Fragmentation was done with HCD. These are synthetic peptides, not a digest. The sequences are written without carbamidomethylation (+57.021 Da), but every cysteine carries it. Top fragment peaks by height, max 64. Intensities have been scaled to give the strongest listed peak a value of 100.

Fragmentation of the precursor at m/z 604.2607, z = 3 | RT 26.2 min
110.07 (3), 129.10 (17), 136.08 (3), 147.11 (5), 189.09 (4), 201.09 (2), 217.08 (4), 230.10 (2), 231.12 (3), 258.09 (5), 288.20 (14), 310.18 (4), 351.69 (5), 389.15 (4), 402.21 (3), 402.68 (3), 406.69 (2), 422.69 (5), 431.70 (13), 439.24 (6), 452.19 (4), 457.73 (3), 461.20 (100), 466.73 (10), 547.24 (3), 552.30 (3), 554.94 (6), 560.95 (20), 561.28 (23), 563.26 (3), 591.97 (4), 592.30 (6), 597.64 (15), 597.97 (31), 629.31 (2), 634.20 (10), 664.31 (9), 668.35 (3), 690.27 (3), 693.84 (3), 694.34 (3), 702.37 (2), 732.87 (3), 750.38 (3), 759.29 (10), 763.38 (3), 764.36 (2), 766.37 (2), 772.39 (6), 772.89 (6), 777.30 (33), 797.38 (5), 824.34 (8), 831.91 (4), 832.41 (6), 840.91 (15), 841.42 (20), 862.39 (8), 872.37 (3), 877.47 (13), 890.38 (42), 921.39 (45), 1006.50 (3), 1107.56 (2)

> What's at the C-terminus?
R, arginine.

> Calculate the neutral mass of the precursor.
M = (m/z − 1.00728) × 3 = 1809.760 Da.

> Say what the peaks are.
y2 +LR (288.20), y4 +CD (563.26), y5 +T (664.31), y6 +C (824.34), y7 +P (921.39), y7 2+ (461.20), b6 (690.27), b7 +S (777.30), b7 2+ (389.15), b8 +I (890.38), y7-H2O 2+ (452.19), b7-H2O (759.29), b8-H2O (872.37), a8 (862.39), internal PC-CO (230.10), internal PC (258.09), internal PCTCD (634.20)

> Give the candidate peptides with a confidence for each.
DSSREDSIPCTCDLR
Confidence: almost certain, 99%
Lower-ranked matches: n/a

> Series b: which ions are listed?
b6, b7 and b8.

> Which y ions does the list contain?
y2, y4, y5, y6 and y7.

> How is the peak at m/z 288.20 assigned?
The ion y2 accounts for m/z 288.20: the last 2 residues (LR), charge 1+.

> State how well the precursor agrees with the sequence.
Calc. m/z 604.2613, error -1.0 ppm.